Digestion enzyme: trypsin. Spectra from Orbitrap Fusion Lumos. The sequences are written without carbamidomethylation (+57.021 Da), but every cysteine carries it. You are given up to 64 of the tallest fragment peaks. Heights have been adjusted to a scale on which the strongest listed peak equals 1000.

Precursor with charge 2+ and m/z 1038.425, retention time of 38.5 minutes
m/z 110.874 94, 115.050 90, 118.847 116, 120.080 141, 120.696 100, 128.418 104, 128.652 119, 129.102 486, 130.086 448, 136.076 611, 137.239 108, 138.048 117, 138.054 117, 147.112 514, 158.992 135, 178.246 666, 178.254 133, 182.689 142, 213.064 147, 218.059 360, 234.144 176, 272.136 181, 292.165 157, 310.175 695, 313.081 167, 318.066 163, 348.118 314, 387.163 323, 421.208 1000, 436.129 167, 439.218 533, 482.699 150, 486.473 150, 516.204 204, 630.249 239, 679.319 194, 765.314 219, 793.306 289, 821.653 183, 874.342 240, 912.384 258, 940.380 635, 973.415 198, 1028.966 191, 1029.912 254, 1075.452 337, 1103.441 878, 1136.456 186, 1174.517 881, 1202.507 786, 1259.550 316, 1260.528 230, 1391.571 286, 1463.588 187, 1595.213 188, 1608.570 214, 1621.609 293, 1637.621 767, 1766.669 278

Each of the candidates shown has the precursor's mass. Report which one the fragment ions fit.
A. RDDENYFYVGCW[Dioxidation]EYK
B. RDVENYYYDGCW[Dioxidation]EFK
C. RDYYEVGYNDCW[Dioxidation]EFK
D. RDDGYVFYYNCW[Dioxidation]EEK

Best fit: A
Matching b and y ions: 17 for A, 3 for B, 2 for C and 3 for D.

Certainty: 0.90
Peak assignments: 421.208 y3-18, 1174.517 a9, 1103.441 b8, 1202.507 b9, 1637.621 b12, 310.175 y2, 940.380 b7, 136.076 Y immonium, 439.218 y3, 147.112 y1, 129.102 y1-18, 130.086 y1-17, 218.059 int(GC), 1075.452 a8, 387.163 b3, 1259.550 b10, 348.118 int(W[Dioxidation]E), 793.306 b6, 1766.669 b13, 912.384 a7, 1029.912 precursor-17(2+), 874.342 y6, 630.249 b5, 765.314 a6, 516.204 b4, 973.415 y7, 1136.456 y8, 272.136 b2, 436.129 int(GCW[Dioxidation]), 292.165 y2-18, 120.080 F immonium